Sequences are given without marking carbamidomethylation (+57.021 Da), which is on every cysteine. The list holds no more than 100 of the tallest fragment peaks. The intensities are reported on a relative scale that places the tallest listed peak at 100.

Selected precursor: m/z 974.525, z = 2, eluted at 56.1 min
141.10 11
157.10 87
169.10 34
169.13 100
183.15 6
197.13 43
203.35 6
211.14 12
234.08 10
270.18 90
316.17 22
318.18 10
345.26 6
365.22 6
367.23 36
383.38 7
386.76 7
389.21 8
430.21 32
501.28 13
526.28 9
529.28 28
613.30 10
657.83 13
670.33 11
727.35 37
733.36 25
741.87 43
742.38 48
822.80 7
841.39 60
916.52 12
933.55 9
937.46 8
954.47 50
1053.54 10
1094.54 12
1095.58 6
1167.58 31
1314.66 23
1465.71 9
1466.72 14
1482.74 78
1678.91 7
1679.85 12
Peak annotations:
m/z 141.10: int(PA-CO)
m/z 157.10: b1
m/z 169.10: int(PA)
m/z 169.13: int(PV-CO)
m/z 183.15: int(LP-CO)
m/z 197.13: int(PV)
m/z 211.14: int(LP)
m/z 270.18: b2
m/z 316.17: int(PAF)
m/z 318.18: y3
m/z 365.22: int(PVPA)
m/z 367.23: b3
m/z 389.21: y4
m/z 430.21: int(PAFN)
m/z 526.28: y5
m/z 529.28: int(PAFNV)
m/z 613.30: y6
m/z 657.83: y13++
m/z 670.33: y7
m/z 727.35: y8
m/z 733.36: y15-NH3++
m/z 741.87: y15++
m/z 841.39: y9
m/z 954.47: y10
m/z 1053.54: y11
m/z 1167.58: y12
m/z 1314.66: y13
m/z 1465.71: y15-NH3
m/z 1466.72: y15-NH3 isotope
m/z 1482.74: y15
Possible identities:
* [Carbamyl]-ILPVPAFNVINGGSHAGNK [confident, 99%]
Modifications: carbamylation on the N-terminus
Theoretical neutral mass: 1947.0326 Da
Bond coverage: 15 of 18
Precursor neutral mass: 1947.035 Da

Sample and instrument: The analysed material came from Homo sapiens. The sample: material: lung tissue; clinical group: lung squamous cell carcinoma tumor; method: label-free LC-MS/MS, Q Exactive, basic reversed-phase fractionation; fraction: bRPLC fraction 09. The technique used to fragment the peptides was HCD.